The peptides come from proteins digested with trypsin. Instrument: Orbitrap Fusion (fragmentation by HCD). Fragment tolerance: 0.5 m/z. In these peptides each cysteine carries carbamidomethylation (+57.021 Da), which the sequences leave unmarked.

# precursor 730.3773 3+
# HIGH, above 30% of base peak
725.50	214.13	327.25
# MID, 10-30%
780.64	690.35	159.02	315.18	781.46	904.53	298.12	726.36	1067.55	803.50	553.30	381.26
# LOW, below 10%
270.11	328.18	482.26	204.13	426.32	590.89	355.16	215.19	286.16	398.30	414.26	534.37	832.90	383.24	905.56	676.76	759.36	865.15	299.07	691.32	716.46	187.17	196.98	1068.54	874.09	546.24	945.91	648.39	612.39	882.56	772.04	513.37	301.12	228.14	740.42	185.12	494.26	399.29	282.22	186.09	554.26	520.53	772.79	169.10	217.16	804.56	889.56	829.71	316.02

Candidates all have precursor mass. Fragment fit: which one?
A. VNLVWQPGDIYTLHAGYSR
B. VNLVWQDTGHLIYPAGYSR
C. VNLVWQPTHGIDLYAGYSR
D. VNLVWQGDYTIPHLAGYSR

The answer is A. Compare the matched b and y ions: 17 for A, 10 for B, 12 for C and 10 for D.

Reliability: almost certain, 99%
Peak identities: 159.02 [immonium W], 214.13 [b2], 327.25 [b3], 398.30 [a4], 426.32 [b4], 482.26 [y4], 534.37 [y9++], 553.30 [y5], 554.26 [y5 isotope], 590.89 [y10++], 612.39 [b5], 648.39 [y11++], 676.76 [y12++], 690.35 [y6], 691.32 [y6 isotope], 725.50 [y13++], 740.42 [b6], 780.64 [y14-H2O++], 803.50 [y7], 804.56 [y7 isotope], 882.56 [y15++], 904.53 [y8], 905.56 [y8 isotope], 1067.55 [y9], 1068.54 [y9 isotope]